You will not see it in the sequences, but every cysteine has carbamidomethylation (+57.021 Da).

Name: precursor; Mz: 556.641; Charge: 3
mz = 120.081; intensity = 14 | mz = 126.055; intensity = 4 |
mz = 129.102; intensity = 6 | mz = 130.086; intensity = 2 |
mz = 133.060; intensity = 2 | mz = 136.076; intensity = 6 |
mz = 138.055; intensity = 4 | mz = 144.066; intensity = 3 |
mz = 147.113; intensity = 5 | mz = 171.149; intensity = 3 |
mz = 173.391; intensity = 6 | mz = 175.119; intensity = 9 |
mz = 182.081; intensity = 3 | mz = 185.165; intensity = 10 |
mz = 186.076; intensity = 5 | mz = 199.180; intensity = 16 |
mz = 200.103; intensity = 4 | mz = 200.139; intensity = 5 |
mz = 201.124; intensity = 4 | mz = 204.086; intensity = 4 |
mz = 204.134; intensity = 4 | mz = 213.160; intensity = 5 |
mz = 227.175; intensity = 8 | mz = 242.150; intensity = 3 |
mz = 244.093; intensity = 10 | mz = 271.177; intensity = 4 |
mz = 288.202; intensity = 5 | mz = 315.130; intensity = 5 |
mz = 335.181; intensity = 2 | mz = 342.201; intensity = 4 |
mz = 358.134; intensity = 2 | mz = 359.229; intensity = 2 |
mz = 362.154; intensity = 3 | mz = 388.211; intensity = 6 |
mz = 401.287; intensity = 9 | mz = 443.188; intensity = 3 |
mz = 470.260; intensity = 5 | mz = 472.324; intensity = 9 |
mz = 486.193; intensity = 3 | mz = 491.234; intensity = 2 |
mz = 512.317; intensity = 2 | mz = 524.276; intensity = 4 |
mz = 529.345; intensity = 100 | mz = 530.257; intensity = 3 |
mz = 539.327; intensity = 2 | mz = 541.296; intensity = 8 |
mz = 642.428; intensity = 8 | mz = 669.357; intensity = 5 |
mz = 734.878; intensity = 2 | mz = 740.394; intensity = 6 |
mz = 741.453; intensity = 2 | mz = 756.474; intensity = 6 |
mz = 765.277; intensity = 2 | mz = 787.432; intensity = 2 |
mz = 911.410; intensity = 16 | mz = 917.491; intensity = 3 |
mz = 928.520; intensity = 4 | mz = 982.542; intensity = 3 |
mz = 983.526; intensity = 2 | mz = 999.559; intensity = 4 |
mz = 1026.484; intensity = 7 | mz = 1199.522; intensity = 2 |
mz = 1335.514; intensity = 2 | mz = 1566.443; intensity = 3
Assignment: LLDQAQAGDNIGALLR
P(correct): 0.99
Modifications: none; Molecular formula: C71H122N22O24; Calculated mass: 1666.9002 Da; Matched intensity: 61%; Backbone bonds with an ion: 13 of 15; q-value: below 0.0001; Measured neutral mass: 1666.901 Da; Residues the ladder does not order: G8-D9
Assignments: y1+ = 175.119; y2+ = 288.202; y3+ = 401.287; y4+ = 472.324; y5+ = 529.345; y6+ = 642.428; y7+ = 756.474; y9+ = 928.520; y10+ = 999.559; b2+ = 227.175; b3+ = 342.201; b4+ = 470.260; b5+ = 541.296; b6+ = 669.357; b7+ = 740.394; b10+ = 1026.484; y2-NH3+ = 271.177; y5-NH3+ = 512.317; b5-NH3+ = 524.276; a2+ = 199.180; internal QA = 200.103; internal IGA = 242.150; internal DQ = 244.093; internal DQA = 315.130; internal AGDN = 358.134; internal DQAQ = 443.188

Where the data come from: Digestion: trypsin. Setup: Orbitrap Fusion, HCD.